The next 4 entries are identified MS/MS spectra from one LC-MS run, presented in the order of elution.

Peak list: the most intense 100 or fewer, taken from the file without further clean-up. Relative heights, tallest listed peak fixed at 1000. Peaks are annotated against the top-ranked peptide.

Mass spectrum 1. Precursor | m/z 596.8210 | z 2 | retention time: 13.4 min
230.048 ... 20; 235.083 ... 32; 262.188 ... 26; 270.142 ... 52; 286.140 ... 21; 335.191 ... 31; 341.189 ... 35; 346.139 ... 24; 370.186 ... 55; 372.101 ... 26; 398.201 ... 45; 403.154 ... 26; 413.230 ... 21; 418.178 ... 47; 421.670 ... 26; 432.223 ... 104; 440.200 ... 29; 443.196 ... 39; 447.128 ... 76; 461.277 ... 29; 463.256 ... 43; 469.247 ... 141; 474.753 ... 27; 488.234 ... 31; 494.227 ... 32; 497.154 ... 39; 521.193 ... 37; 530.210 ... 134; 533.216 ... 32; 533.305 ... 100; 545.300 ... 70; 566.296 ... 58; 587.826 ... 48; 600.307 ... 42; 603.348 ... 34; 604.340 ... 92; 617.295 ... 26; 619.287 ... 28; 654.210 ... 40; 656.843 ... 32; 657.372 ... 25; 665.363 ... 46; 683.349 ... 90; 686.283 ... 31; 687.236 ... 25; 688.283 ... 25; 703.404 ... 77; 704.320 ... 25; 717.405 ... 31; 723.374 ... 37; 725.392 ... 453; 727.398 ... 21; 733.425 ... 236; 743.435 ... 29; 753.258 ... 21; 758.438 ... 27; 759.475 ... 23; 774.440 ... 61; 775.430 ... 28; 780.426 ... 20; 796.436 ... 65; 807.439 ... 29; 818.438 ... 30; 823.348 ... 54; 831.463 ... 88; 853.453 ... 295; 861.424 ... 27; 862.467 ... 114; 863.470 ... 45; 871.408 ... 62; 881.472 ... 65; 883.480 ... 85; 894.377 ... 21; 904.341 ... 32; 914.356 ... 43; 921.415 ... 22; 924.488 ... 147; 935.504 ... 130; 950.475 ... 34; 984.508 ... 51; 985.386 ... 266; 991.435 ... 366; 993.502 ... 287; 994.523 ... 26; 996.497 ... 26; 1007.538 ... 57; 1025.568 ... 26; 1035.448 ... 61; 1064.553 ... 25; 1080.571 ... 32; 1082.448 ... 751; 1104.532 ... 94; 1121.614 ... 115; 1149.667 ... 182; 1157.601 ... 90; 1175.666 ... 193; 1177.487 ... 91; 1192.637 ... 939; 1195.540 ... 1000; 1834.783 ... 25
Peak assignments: 533.305 y5+, 733.425 y7+ +SL, 862.467 y8+ +E, 993.502 y9+ +M, 1121.614 y10+ +K, 443.196 b4-NH3+, 587.826 p-H2O++, 1192.637 p+, 863.470 y8+ iso1
Peptide candidates:
  AKMESLGITSR	highly likely
Monoisotopic mass: 1191.6282 Da

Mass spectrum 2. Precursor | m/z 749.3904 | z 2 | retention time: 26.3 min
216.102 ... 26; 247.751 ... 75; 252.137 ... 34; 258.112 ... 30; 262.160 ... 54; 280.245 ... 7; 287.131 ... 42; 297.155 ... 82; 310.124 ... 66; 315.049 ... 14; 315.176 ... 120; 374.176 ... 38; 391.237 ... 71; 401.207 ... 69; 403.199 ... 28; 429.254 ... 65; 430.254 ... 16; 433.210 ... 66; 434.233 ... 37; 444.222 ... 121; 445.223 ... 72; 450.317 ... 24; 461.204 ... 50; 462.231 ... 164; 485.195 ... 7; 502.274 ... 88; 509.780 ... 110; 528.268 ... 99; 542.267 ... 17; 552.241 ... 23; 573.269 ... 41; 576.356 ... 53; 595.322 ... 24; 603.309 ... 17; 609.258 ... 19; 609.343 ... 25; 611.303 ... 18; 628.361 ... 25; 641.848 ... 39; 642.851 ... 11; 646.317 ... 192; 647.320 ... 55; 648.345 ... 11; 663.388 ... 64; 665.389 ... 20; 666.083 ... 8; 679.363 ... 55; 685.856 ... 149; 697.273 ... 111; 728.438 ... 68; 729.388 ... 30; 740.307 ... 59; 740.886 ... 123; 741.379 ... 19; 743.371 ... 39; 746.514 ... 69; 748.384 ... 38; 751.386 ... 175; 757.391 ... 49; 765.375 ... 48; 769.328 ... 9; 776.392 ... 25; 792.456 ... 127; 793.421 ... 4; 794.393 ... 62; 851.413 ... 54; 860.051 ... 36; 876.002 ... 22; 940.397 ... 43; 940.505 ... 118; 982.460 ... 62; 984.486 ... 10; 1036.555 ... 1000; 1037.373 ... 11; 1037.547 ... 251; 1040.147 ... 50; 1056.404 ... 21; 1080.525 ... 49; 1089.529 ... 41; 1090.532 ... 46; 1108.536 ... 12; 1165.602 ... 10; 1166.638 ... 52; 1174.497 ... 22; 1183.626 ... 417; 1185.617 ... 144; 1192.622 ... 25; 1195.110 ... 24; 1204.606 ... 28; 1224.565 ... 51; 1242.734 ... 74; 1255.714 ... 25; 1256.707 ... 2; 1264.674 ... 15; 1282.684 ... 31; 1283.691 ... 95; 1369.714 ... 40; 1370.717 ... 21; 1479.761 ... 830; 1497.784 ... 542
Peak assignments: 391.237 y3+ +PFK, 576.356 y5+ +GK, 663.388 y6+ +S, 1036.555 y9+ +PFE, 1183.626 y10+ +F, 1282.684 y11+ +V, 641.848 y11++, 1369.714 y12+ +S, 216.102 b2+ +QS, 462.231 b4+ +VF, 1204.606 b11+, 509.780 y9-H2O++, 1165.602 y10-H2O+, 1264.674 y11-H2O+, 297.155 b3-H2O+, 444.222 b4-H2O+, 542.267 b5-NH3+, 1089.529 b10-H2O+, 1090.532 b10-NH3+, 740.886 p-NH3++, 1497.784 p+, 374.176 internal-PFE, 461.204 internal-PFES, 445.223 b4-H2O+ iso1, 1370.717 y12+ iso1
Peptide candidates:
  QSVFPFESGKPFK	almost certain
Monoisotopic mass: 1496.7664 Da

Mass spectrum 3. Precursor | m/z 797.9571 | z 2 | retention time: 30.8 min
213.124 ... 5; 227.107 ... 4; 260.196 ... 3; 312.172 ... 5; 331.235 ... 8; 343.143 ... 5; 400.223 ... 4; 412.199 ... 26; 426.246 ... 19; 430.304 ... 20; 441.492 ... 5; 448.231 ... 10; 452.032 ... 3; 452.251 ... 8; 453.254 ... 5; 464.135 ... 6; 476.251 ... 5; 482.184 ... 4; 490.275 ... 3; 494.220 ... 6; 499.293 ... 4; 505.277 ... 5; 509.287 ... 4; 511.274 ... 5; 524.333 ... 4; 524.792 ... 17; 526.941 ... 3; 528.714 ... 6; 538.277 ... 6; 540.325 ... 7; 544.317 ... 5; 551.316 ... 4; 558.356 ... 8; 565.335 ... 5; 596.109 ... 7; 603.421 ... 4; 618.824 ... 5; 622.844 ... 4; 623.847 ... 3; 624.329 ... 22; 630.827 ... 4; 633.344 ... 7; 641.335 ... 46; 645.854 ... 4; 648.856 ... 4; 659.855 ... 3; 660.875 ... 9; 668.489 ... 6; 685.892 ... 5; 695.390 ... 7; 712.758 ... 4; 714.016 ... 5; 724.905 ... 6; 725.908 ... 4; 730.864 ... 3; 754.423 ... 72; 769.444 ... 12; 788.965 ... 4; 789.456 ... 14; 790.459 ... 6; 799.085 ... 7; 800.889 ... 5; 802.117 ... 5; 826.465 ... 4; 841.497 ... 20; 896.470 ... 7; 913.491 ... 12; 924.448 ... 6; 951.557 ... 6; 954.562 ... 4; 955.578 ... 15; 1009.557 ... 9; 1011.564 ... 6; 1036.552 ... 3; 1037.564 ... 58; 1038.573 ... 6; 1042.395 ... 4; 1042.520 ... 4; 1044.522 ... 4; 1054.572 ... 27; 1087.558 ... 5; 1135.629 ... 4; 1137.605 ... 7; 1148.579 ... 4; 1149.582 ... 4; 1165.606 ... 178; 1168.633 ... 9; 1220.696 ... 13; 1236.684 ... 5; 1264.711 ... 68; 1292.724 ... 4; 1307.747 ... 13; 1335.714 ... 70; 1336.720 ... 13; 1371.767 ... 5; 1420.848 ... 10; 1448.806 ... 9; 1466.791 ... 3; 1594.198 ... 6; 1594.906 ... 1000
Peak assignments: 260.196 y2+ +IK, 331.235 y3+ +A, 430.304 y4+ +V, 558.356 y5+ +Q, 841.497 y7+ +PW, 954.562 y8+ +L, 641.335 b6+, 754.423 b7+ +L, 426.246 b8++ +P, 1037.564 b9+ +W, 1165.606 b10+ +Q, 1335.714 b12+ +VA, 1448.806 b13+ +I, 724.905 b13++, 509.287 b5-NH3+, 1148.579 b10-NH3+, 624.329 b11-NH3++, 659.855 b12-NH3++, 1009.557 a9+, 788.965 p-H2O++, 789.456 p-NH3++, 1594.906 p+, 412.199 internal-PWQ, 695.390 internal-PWQVAI, 1038.573 b9+ iso1, 1149.582 b10-NH3+ iso1, 1336.720 b12+ iso1
Peptide candidates:
  RAQLGDLPWQVAIK	highly likely
Monoisotopic mass: 1593.8991 Da

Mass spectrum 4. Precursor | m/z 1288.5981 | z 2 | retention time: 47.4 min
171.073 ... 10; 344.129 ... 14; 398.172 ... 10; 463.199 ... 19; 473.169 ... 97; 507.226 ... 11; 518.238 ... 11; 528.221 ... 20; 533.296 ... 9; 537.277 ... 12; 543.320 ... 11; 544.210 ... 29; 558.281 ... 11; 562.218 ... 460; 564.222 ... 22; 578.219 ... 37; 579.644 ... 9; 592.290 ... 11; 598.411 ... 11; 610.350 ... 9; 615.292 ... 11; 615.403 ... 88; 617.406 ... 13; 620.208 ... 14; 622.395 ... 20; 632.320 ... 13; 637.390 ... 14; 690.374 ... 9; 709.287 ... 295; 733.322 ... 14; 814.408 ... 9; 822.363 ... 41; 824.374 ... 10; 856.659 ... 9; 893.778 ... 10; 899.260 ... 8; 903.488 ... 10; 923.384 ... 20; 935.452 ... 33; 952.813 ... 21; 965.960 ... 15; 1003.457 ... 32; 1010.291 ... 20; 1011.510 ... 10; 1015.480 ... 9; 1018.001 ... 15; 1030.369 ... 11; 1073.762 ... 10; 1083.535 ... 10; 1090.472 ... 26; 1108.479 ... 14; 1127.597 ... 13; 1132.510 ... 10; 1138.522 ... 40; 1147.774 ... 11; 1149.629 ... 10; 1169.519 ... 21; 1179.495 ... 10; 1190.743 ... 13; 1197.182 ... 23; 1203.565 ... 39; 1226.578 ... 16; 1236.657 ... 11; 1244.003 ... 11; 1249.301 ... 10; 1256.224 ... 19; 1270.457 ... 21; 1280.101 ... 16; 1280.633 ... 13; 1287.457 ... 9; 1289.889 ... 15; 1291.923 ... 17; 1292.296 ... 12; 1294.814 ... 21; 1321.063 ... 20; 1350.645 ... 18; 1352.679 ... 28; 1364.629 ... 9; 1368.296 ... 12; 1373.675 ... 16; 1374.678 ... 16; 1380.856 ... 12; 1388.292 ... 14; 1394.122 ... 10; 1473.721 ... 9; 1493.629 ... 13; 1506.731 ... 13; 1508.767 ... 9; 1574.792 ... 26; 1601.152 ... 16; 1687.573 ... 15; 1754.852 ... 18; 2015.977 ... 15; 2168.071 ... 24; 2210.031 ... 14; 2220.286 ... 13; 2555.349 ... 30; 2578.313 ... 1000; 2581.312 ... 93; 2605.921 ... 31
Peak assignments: 562.218 y5+, 709.287 y6+ +F, 822.363 y7+ +L, 935.452 y8+ +L, 1226.578 y11+ +SGF, 632.320 b6+, 1003.457 b10+, 1090.472 b11+ +S, 1203.565 b12+ +I, 1350.645 b13+ +F, 1754.852 b17+, 544.210 y5-H2O+, 615.292 b6-NH3+, 1373.675 b14-CH4SO+, 2210.031 b21-NH3+, 1280.101 p-NH3++, 344.129 internal-PDM, 473.169 internal-PDME, 1374.678 b14-CH4SO+ iso1
Peptide candidates:
  NSLLGM[Oxidation]EGANSIFSGFLLFPDMEA	highly likely
Monoisotopic mass: 2575.1975 Da

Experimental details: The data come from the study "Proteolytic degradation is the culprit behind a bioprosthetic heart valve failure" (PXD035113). Material from Homo sapiens was analysed. Enzyme: trypsin. Measured on maXis.